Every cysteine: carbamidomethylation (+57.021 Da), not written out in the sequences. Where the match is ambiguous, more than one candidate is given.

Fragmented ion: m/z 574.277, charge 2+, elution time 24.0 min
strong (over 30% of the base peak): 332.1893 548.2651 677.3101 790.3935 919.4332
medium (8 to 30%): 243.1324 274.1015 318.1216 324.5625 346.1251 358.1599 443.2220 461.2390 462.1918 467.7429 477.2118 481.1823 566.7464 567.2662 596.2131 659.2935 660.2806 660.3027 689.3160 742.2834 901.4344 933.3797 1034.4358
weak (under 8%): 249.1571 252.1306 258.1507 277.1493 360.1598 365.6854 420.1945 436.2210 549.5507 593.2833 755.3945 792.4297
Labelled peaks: 332.1893 (y3+), 461.2390 (y4+), 548.2651 (y5+), 677.3101 (y6+), 790.3935 (y7+), 919.4332 (y8+), 358.1599 (b3+), 443.2220 (y4-H2O+), 659.2935 (y6-H2O+), 660.2806 (y6-NH3+), 901.4344 (y8-H2O+), 243.1324 (internal IE), 274.1015 (internal SEG), 346.1251 (internal ESE)
Putative peptide: DIEIESEGQK (99%)
Modifications: none
Formula: C47H78N12O21
Theoretical neutral mass: 1146.5404 Da
Explained intensity: 62%
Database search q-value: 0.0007
Observed mass: 1146.539 Da
Residues the ladder does not order: D1-I2, G8-K10

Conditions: The sample was digested using trypsin. Recorded on timsTOF Pro.